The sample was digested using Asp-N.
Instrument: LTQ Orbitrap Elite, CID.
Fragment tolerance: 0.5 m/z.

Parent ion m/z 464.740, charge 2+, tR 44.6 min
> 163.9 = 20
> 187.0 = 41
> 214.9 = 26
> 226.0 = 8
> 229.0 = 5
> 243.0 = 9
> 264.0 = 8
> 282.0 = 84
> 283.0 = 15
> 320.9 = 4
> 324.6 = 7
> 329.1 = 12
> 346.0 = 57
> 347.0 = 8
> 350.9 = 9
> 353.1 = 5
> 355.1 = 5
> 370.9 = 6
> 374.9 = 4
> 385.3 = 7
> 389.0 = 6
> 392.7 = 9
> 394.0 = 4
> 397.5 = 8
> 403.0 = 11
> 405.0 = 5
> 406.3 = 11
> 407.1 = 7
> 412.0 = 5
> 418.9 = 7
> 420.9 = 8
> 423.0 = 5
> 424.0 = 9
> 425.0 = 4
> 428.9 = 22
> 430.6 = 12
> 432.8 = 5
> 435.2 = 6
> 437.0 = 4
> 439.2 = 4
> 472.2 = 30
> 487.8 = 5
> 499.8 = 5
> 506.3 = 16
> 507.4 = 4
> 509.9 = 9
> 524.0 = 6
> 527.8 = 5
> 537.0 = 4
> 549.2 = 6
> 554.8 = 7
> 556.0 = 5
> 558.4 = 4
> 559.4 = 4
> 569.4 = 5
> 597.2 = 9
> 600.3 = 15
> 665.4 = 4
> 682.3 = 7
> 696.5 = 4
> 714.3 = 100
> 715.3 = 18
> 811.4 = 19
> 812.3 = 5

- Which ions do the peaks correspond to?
  187.0 [a2] | 214.9 [b2] | 329.1 [b3] | 406.3 [b8²⁺] | 439.2 [b4-H2O] | 472.2 [y5] | 600.3 [y6] | 682.3 [b7] | 714.3 [y7] | 715.3 [y7 isotope] | 811.4 [b8] | 812.3 [b8 isotope]

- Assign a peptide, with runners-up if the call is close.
  DVNKPGAEV
Confidence: 99%

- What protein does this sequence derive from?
  Eukaryotic translation initiation factor 2 subunit gamma (tif213, Q09130), residues 243 to 251.

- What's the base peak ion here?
  The identity of the m/z 714.3 peak is y7: the last 7 residues (NKPGAEV), charge 1+.

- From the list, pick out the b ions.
  b2, b3, b7 and b8.